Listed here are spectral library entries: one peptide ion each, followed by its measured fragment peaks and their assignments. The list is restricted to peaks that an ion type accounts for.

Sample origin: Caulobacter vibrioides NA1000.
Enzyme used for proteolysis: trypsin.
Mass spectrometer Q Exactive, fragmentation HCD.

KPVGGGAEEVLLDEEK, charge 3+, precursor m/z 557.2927
129.102   42% "y1-H2O"
130.086   7% "y1-NH3"
147.113   11% "y1"
157.097   9% "VG internal"
258.145   12% "y2-H2O"
276.155   14% "y2"
387.188   11% "y3-H2O"
405.198   10% "y3"
413.207   8% "b9^2"
520.225   44% "y4"
567.326   25% "b7"
633.309   80% "y5"
696.368   33% "b8"
746.392   100% "y6"
825.410   75% "b9"
845.462   23% "y7"
924.479   35% "b10"
ID confidence: 0.99

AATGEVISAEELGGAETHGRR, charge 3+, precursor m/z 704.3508
159.076   8% "TG internal"
175.118   11% "y1"
244.129   7% "b3"
270.107   8% "TGE-H2O internal"
283.139   7% "b4-H2O"
288.118   16% "TGE internal"
387.186   9% "TGEV internal"
412.181   8% "b5-H2O"
511.250   8% "b6-H2O"
591.798   7% "y11^2"
656.318   11% "y12^2"
691.839   21% "y13^2"
735.355   78% "y14^2"
791.898   100% "y15^2"
841.433   62% "y16^2"
905.953   19% "y17^2"
925.462   9% "y18-H2O^2"
934.464   44% "y18^2"
984.985   24% "y19^2"
985.485   37% "y19^2 iso1"
ID confidence: 0.90

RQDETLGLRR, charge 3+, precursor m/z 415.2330
88.040   33% "Imm-D"
102.055   26% "Imm-E"
112.087   41% "Imm-R-NH3"
157.108   18% "y1-H2O"
175.119   100% "y1"
331.220   16% "y2"
358.232   19% "y6^2"
400.194   20% "b3"
409.559   45% "precursor-NH3^3"
422.752   20% "y7^2"
484.296   34% "y4-NH3"
529.235   20% "b4"
544.298   25% "y9^2"
630.283   18% "b5"
ID confidence: 0.99